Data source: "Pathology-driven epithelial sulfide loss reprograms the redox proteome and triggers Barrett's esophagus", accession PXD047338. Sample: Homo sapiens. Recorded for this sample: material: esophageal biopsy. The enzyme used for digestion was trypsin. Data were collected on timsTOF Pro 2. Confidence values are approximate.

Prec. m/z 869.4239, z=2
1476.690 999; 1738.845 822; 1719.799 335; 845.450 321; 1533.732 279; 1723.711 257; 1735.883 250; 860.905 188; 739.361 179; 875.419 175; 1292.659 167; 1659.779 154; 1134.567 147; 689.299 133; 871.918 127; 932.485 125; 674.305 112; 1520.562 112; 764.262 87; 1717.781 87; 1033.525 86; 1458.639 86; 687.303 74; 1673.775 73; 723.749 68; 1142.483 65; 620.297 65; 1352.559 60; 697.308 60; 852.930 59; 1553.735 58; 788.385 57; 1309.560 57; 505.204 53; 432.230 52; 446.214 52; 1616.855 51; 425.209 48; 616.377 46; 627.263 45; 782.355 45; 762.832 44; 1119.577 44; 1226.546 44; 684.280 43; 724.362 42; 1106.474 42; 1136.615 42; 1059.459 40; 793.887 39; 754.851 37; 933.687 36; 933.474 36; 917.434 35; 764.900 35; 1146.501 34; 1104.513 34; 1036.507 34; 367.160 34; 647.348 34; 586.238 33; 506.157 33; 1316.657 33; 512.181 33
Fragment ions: 1476.690 b14-H2O; 845.450 y7; 1533.732 y14-H2O; 860.905 precursor-NH3^2; 739.361 y13-NH3^2; 1292.659 y12; 1134.567 y10; 932.485 y8; 1033.525 y9; 687.303 b7-H2O
Best candidate: VSGW[Oxidation]GTTTSPQVNYPK
Confidence: 0.35
Other possibilities: something else (prob. 0.65)
Measured neutral mass: 1736.833 Da